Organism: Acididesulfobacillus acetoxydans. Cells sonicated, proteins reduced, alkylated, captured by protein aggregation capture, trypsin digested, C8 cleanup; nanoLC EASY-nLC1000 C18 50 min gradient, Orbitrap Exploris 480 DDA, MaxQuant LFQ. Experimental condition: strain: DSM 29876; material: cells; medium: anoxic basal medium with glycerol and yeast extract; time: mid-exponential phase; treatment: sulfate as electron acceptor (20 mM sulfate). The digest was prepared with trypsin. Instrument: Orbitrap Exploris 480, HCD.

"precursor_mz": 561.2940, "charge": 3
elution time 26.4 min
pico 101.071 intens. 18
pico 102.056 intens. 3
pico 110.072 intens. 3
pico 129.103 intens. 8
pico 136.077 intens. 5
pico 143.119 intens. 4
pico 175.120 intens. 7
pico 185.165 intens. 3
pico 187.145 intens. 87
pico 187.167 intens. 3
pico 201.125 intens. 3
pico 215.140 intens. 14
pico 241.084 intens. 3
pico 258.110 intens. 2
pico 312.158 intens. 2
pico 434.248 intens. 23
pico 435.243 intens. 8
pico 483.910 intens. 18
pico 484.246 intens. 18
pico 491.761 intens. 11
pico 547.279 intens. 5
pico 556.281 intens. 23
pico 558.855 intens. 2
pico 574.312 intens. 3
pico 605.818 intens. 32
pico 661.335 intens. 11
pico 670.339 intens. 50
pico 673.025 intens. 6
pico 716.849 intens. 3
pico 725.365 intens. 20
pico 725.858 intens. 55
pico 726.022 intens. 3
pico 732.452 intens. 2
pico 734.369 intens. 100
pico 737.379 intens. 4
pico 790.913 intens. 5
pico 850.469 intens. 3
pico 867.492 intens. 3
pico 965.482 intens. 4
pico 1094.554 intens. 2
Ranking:
  TLQEVEDLYRPYR, 0.99
Modifications: none; Chemical formula: C75H116N20O24; Theoretical neutral mass: 1680.8471 Da; Explained intensity: 84%; Cleavages seen: 8 of 12; Protein match: Protein tex (DEACI_0626, A0A8S0WX42); Residues: 118-130; Neutral mass: 1680.860 Da; Stretches of unproven order: L8-Y12
Assignments:
pico 101.071 intens. 18 Q immonium
pico 102.056 intens. 3 E immonium
pico 110.072 intens. 3 ?
pico 129.103 intens. 8 ?
pico 136.077 intens. 5 Y immonium
pico 143.119 intens. 4 ?
pico 175.120 intens. 7 y1
pico 185.165 intens. 3 ?
pico 187.145 intens. 87 a2
pico 187.167 intens. 3 ?
pico 201.125 intens. 3 ?
pico 215.140 intens. 14 b2
pico 241.084 intens. 3 ?
pico 258.110 intens. 2 internal QE
pico 312.158 intens. 2 ?
pico 434.248 intens. 23 y6 2+
pico 435.243 intens. 8 ?
pico 483.910 intens. 18 ?
pico 484.246 intens. 18 ?
pico 491.761 intens. 11 y7 2+
pico 547.279 intens. 5 y8-H2O 2+
pico 556.281 intens. 23 y8 2+
pico 558.855 intens. 2 ?
pico 574.312 intens. 3 y4-NH3
pico 605.818 intens. 32 y9 2+
pico 661.335 intens. 11 y10-H2O 2+
pico 670.339 intens. 50 y10 2+
pico 673.025 intens. 6 ?
pico 716.849 intens. 3 ?
pico 725.365 intens. 20 y11-H2O 2+
pico 725.858 intens. 55 y11-NH3 2+
pico 726.022 intens. 3 ?
pico 732.452 intens. 2 ?
pico 734.369 intens. 100 y11 2+
pico 737.379 intens. 4 y5-NH3
pico 790.913 intens. 5 y12 2+
pico 850.469 intens. 3 y6-NH3
pico 867.492 intens. 3 y6
pico 965.482 intens. 4 y7-NH3
pico 1094.554 intens. 2 ?